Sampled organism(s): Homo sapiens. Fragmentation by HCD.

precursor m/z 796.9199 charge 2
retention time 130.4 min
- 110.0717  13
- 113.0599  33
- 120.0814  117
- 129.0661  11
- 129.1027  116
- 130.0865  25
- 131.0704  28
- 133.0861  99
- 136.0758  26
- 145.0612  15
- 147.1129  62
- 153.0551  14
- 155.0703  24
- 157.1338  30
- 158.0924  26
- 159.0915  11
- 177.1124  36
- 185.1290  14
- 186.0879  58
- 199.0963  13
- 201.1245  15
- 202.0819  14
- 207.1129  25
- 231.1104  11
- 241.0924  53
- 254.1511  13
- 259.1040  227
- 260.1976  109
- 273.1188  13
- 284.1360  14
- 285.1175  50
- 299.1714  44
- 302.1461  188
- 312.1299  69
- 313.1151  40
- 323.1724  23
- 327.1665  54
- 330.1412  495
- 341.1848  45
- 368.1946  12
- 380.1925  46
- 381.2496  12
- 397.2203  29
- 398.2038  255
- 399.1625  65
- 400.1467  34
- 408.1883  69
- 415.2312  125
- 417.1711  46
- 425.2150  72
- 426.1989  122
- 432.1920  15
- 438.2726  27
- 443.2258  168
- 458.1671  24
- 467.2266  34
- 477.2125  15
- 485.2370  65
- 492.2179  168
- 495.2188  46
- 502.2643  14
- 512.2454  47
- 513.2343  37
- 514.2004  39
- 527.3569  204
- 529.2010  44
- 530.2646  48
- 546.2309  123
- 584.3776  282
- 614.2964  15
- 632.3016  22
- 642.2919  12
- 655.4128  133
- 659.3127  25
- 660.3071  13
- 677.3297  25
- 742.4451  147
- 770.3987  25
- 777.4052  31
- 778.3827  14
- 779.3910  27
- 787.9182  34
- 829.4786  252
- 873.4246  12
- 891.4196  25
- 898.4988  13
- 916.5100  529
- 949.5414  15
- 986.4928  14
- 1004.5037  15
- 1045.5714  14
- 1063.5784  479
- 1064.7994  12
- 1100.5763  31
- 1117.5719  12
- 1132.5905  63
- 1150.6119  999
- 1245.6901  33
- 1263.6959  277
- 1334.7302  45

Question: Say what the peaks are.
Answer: imm F 120.0814, int. AG 129.0661, y1-H2O 129.1027, y1-NH3 130.0865, b2 145.0612, y1 147.1129, int. AL-CO 157.1338, int. NA-CO 158.0924, int. AL 185.1290, int. NA 186.0879, int. LS 201.1245, int. SN 202.0819, a3 231.1104, b3-H2O 241.0924, b3 259.1040, y2 260.1976, int. SNA 273.1188, int. NAL 299.1714, a4 302.1461, b4-H2O 312.1299, b4-NH3 313.1151, b4 330.1412, int. PGLL 381.2496, a5 415.2312, b5-H2O 425.2150, b5-NH3 426.1989, b5 443.2258, b6-H2O 512.2454, b6-NH3 513.2343, y5 527.3569, y6 584.3776, y7 655.4128, b7-H2O 659.3127, b7 677.3297, y8 742.4451, precursor-H2O²⁺ 787.9182, y9 829.4786, y10-H2O 898.4988, y10 916.5100, y11-H2O 1045.5714, y11 1063.5784, y12 1150.6119, y13-H2O 1245.6901, y13 1263.6959, y14 1334.7302

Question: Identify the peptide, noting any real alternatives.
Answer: GSNALSFSSSAGPGLLK 0.99

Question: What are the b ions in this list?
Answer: b2, b3, b4, b5 and b7.

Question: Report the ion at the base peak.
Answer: The annotation at m/z 1150.6119 is y12, which stands for the last 12 residues (SFSSSAGPGLLK), charge 1+.